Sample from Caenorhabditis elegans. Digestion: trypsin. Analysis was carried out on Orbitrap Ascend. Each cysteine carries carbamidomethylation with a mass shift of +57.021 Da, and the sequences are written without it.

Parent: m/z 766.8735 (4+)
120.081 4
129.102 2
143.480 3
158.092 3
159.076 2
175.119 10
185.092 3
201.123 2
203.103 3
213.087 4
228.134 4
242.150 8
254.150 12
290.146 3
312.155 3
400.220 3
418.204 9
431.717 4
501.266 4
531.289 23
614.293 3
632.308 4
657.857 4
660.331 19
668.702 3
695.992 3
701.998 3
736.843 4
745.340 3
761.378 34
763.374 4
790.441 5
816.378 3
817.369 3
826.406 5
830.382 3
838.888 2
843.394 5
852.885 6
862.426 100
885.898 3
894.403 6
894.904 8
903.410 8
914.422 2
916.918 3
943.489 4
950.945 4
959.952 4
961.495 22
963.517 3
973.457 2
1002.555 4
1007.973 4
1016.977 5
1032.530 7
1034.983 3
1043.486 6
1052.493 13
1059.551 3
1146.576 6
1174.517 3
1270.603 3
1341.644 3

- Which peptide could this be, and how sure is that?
  GTLQTMMAENIRDNTELNAVTTELQDR
Probability correct: 99%

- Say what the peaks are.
  158.092: y1-NH3
159.076: b2
175.119: y1
185.092: int TT-H2O
201.123: int VT
203.103: int TT
228.134: int NI
242.150: int LQ
254.150: b3-H2O
290.146: y2
400.220: b4
418.204: y3
431.717: y7++
501.266: b5
531.289: y4
614.293: b6-H2O
632.308: b6
660.331: y5
745.340: b7-H2O
761.378: y6
816.378: b8-H2O
830.382: b15-NH3++
838.888: b15++
862.426: y7
894.403: b16-H2O++
894.904: b16-NH3++
903.410: b16++
943.489: y8-H2O
950.945: b17-H2O++
959.952: b17++
961.495: y8
1007.973: b18-H2O++
1016.977: b18++
1032.530: y9
1043.486: b19-H2O++
1052.493: b19++
1146.576: y10